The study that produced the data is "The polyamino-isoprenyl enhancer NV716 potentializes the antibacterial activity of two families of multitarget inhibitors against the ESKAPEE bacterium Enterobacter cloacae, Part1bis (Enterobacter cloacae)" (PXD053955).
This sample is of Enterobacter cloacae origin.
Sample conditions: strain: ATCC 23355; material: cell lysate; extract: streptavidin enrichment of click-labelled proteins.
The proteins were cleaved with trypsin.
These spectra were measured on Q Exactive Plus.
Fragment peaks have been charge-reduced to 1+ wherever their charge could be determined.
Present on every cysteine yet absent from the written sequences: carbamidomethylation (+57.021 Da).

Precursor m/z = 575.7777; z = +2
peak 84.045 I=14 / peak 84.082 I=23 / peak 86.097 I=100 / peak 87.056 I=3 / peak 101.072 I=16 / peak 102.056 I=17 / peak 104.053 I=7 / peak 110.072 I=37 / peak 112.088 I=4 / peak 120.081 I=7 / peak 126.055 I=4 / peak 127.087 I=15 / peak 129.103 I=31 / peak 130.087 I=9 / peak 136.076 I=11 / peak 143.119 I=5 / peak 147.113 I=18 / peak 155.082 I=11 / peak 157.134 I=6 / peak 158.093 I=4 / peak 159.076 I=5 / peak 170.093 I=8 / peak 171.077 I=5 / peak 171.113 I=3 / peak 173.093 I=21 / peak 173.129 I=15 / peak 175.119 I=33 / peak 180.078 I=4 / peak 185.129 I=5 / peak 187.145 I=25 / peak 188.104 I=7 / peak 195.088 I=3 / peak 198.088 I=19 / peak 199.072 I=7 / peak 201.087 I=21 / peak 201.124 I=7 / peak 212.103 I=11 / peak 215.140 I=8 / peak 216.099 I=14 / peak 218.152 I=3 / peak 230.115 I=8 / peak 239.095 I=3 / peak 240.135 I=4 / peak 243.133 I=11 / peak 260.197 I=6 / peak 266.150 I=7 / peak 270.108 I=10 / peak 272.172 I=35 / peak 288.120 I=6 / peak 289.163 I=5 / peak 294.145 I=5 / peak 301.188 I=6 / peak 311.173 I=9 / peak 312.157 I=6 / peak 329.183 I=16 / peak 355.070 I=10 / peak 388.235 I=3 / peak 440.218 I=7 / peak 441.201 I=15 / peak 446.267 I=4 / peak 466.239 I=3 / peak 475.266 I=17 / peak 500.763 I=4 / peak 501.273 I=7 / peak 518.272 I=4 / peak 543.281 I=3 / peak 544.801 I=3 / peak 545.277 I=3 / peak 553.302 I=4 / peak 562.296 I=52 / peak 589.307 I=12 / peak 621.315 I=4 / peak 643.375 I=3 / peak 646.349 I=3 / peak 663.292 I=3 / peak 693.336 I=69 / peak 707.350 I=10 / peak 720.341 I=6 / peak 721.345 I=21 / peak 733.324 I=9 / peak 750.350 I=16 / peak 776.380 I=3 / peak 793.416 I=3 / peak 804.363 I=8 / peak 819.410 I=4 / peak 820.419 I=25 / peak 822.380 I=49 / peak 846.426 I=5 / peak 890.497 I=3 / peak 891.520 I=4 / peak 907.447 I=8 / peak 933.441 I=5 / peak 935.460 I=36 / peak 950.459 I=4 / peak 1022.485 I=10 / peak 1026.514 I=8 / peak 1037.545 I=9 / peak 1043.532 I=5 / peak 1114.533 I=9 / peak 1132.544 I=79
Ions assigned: y1 = 175.12 | y2 = 289.16 | y3 = 388.24 | y4 = 475.27 | y5 = 562.30 | y6 = 693.34 | y7 = 822.38 | y8 = 935.46 | y9 = 1022.49 | b2 = 216.10 | b3 = 329.18 | y1-NH3 = 158.09 | y7-H2O = 804.36 | b2-H2O = 198.09 | b2-NH3 = 199.07 | b3-H2O = 311.17 | b3-NH3 = 312.16 | b4-H2O = 440.22 | b4-NH3 = 441.20 | a1 = 101.07 | a2 = 188.10 | a3 = 301.19 | int(SL-CO) = 173.13 | int(SL) = 201.12 | int(LE-CO) = 215.14 | int(LE) = 243.13 | Imm-E-H2O = 84.05 | Imm-L/I = 86.10 | Imm-N = 87.06 | Imm-E = 102.06 | Imm-M = 104.05 | Imm-R-NH3 = 112.09
Ranked matches: {"QSLEMSSVNR": "99%"}
Mods: none | Precursor mass error: -3.5 ppm | Explained intensity: 47% | Species: Enterobacter cloacae | Precursor neutral mass: 1149.541 Da | Residues the ladder does not order: none